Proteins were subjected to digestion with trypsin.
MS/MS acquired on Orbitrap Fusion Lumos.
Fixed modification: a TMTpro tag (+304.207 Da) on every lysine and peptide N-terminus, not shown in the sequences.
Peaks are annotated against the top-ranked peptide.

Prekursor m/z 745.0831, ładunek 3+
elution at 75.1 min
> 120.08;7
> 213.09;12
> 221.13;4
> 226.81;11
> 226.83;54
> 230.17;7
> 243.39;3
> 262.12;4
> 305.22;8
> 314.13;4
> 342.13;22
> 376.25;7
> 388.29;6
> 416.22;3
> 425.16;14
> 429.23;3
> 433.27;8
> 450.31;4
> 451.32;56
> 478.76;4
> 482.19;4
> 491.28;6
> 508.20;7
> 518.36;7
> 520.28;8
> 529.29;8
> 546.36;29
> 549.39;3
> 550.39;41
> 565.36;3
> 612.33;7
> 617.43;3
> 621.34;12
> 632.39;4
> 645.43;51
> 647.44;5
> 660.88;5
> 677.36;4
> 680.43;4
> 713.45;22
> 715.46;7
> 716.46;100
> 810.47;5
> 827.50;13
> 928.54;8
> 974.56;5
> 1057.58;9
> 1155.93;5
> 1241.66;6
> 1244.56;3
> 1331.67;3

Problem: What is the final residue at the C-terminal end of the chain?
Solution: The residue is lysine (K).

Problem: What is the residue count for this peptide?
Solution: Peptide length = 15 residues.

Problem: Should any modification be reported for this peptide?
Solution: The answer is no.

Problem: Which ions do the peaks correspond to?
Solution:
120.08  imm F
213.09  PD internal
262.12  FN internal
305.22  whole tag
342.13  PDE internal
376.25  b1
433.27  b2
451.32  y1
518.36  a3
546.36  b3
550.39  y2
617.43  a4
645.43  b4
713.45  y3
716.46  b5
810.47  y4-NH3
827.50  y4
928.54  b7
974.56  y5
1057.58  b8
1241.66  b10-H2O

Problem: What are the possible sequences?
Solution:
* AGLVAPDETTFNYVK (confidence 99%)

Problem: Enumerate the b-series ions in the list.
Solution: b1, b2, b3, b4, b5, b7 and b8.